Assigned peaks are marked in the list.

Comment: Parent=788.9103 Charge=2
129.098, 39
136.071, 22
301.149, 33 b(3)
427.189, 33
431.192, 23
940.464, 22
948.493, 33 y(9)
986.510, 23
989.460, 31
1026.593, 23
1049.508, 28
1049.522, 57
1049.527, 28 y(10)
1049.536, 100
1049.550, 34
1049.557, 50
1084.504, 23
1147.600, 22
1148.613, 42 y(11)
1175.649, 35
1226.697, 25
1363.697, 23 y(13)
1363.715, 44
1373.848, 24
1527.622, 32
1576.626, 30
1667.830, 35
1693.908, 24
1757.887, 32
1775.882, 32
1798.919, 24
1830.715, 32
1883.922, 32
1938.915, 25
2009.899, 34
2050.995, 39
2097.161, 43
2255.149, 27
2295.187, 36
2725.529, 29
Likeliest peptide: VNSQVTTVCQALAKD [90%]
Calculated monoisotopic mass: 1575.7927 Da | Matched intensity: 12% | Species: Homo sapiens | Observed mass: 1575.806 Da | Residues the ladder does not order: V1-N2, T7-D15

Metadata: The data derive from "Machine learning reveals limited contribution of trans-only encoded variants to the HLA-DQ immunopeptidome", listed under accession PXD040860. Organism of origin: Homo sapiens. Sample conditions: run type: fraction series; strain: IHW09060; material: HLA-homozygous B lymphoblastoid cells; medium: RPMI with 15% fetal bovine serum and sodium pyruvate; extract: HLA-DQ-bound peptides (SPVL3 antibody affinity eluate); fraction: RP-HPLC fraction 22. Measurement was carried out with no protease digestion. The instrument was TripleTOF 5600.